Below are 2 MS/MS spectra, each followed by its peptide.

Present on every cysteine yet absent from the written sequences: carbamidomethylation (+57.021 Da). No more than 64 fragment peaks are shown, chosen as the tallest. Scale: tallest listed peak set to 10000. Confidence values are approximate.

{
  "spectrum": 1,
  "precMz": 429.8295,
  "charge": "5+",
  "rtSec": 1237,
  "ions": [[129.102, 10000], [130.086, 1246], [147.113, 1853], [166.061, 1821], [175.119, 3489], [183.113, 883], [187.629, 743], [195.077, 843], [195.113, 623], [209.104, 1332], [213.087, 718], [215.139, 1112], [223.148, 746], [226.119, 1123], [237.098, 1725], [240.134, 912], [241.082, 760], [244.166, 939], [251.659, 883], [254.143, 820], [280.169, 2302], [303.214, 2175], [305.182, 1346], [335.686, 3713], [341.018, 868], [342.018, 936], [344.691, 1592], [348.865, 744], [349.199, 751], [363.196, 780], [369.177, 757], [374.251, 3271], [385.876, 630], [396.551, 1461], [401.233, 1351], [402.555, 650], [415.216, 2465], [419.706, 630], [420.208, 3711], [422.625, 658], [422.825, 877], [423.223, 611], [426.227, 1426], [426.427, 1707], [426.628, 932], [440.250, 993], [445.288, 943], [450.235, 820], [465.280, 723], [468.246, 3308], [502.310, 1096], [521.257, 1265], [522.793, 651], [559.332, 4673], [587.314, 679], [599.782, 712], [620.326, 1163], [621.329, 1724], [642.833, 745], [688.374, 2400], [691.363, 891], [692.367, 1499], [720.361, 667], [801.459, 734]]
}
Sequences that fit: {"EEKVKETQEDKLEGGAAKR": "99%"}
Organism: Homo sapiens
Annotation:
* 175.119 = y1
* 187.629 = y3 2+
* 223.148 = y4 2+
* 241.082 = b2-H2O
* 251.659 = y5 2+
* 280.169 = y6 2+
* 303.214 = y2
* 335.686 = y7-H2O 2+
* 344.691 = y7 2+
* 348.865 = y10 3+
* 349.199 = y10 3+ M+1
* 363.196 = b6-H2O 2+
* 369.177 = b3-H2O
* 374.251 = y3
* 401.233 = y8 2+
* 426.227 = precursor-H2O 5+
* 426.427 = precursor-NH3 5+
* 426.628 = precursor-NH3 5+ M+1
* 445.288 = y4
* 465.280 = y9 2+
* 468.246 = y13 3+
* 502.310 = y5
* 522.793 = y10 2+
* 559.332 = y6
* 587.314 = y11 2+
* 599.782 = b10-H2O 2+
* 642.833 = y12-NH3 2+
* 688.374 = y7
* 801.459 = y8

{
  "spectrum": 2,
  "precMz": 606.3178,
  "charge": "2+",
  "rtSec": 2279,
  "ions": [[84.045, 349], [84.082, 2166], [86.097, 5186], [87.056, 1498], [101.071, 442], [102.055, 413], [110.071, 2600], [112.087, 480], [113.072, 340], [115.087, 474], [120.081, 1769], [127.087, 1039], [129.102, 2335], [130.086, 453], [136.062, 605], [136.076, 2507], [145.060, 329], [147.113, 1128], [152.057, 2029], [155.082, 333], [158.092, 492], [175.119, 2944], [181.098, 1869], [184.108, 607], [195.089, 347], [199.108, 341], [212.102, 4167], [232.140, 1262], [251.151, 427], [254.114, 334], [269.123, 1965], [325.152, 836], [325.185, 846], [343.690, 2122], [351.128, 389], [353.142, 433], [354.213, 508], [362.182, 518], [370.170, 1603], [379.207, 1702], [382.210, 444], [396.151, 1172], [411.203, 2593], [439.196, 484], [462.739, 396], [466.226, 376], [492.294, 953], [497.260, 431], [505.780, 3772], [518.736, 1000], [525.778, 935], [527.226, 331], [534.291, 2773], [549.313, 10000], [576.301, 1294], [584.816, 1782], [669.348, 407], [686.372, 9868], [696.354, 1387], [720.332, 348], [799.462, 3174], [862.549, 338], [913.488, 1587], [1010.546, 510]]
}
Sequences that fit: {"(carb)-TGPNLHGLFGR": "99%"}
Organism: Homo sapiens
Annotation:
* 86.097 = imm. L/I
* 87.056 = imm. N
* 110.071 = imm. H
* 112.087 = imm. R-NH3
* 120.081 = imm. F
* 127.087 = internal GP-CO
* 145.060 = b1
* 155.082 = internal GP
* 158.092 = y1-NH3
* 175.119 = y1
* 184.108 = internal PN-CO
* 195.089 = internal HG
* 212.102 = internal PN
* 232.140 = y2
* 251.151 = internal LH
* 269.123 = internal GPN
* 325.185 = internal PNL
* 343.690 = y6 2+
* 362.182 = y3-NH3
* 379.207 = y3
* 382.210 = internal GPNL
* 396.151 = b4-NH3
* 492.294 = y4
* 497.260 = y9-NH3 2+
* 505.780 = y9 2+
* 525.778 = y10-NH3 2+
* 534.291 = y10 2+
* 549.313 = y5
* 669.348 = y6-NH3
* 686.372 = y6
* 720.332 = b7
* 799.462 = y7
* 913.488 = y8
* 1010.546 = y9

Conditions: The sample was obtained from Homo sapiens. The peptides come from proteins digested with trypsin. Fragmentation was done with HCD.